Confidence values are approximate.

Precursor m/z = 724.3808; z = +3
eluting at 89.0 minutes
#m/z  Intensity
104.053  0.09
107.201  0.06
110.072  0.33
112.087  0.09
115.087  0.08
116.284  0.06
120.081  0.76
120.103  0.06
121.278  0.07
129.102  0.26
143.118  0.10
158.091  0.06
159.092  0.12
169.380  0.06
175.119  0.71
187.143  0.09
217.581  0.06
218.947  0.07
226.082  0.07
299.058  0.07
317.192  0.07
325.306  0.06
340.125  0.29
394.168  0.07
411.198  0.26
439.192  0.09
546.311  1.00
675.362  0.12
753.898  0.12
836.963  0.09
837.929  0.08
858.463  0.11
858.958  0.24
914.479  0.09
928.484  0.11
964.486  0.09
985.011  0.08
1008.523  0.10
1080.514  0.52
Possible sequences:
  [Gln->pyro-Glu]-QNNVARLWDFLRQMVAAR | 90%
Precursor error: -0.6 ppm | Matched intensity: 64% | Backbone bonds with an ion: 7 of 17 | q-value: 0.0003 | Protein: Spectrin beta chain (Sptbn2, Q68FG2) | Neutral mass: 2170.121 Da | Order taken from the database: Q1-N2, A5-D9, F10-R12, Q13-V15
Fragment matches: 175.119 y(1) | 317.192 y(3) | 675.362 y(6) | 546.311 y(9)²⁺ | 226.082 b(2) | 340.125 b(3) | 439.192 b(4) | 1080.514 b(9) | 158.091 y(1)-NH3 | 858.463 y(14)-NH3²⁺ | 411.198 a(4) | 104.053 immonium M | 112.087 immonium R-NH3 | 120.081 immonium F | 159.092 immonium W

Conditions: The sample under study is from Mus musculus. Hippocampi homogenised in 25 mM ammonium bicarbonate, digested in-solution with trypsin, and analysed by label-free LC-MS/MS on a Q Exactive. Sample details: strain: C57BL/6J; material: hippocampus; time: 7 days after status epilepticus induction. The proteins underwent trypsin digestion. The instrument was Q Exactive.